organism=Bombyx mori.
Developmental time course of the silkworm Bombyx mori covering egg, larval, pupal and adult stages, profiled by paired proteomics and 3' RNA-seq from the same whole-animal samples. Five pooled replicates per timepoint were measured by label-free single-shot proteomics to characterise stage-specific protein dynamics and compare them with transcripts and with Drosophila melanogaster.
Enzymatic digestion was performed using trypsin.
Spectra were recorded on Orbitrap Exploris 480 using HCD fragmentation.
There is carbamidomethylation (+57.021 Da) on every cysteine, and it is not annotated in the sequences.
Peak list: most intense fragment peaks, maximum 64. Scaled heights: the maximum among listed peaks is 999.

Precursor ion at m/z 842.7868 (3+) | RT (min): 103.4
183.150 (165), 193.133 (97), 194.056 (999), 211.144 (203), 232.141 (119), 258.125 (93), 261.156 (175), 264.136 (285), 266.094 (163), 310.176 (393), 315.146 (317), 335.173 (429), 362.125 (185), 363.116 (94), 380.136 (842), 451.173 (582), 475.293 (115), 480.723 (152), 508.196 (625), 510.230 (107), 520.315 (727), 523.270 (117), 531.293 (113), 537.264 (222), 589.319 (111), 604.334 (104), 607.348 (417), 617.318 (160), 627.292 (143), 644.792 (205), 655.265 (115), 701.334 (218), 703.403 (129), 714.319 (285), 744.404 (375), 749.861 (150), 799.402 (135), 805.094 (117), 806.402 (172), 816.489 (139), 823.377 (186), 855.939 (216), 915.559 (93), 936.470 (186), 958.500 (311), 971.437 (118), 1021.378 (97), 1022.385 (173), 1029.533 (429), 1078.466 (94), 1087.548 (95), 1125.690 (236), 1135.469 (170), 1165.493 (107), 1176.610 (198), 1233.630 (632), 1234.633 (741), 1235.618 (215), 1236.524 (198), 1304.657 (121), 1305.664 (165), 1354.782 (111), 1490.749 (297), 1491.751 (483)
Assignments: 183.15 [a2], 193.13 [b2-18], 211.14 [b2], 261.16 [y2], 475.29 [y4], 537.26 [b10(2+)], 604.33 [y5], 701.33 [b13(2+)], 703.40 [y6], 749.86 [b14(2+)], 805.09 [y22(3+)], 806.40 [b15(2+)], 816.49 [y7], 823.38 [b8], 855.94 [b16(2+)], 915.56 [y8], 936.47 [b9], 1125.69 [y10], 1354.78 [y12]
Best hit: IPSGHEMALHVNDPLVIVETLNK
Estimated probability: 99%
Modified residues: none
Bond coverage: 14 of 22
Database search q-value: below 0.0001
From protein: Argininosuccinate synthase (A0A8R1WIF6)
Organism: Bombyx mori
Residues the ladder does not order: S3-A8, N12-D13, T20-L21, N22-K23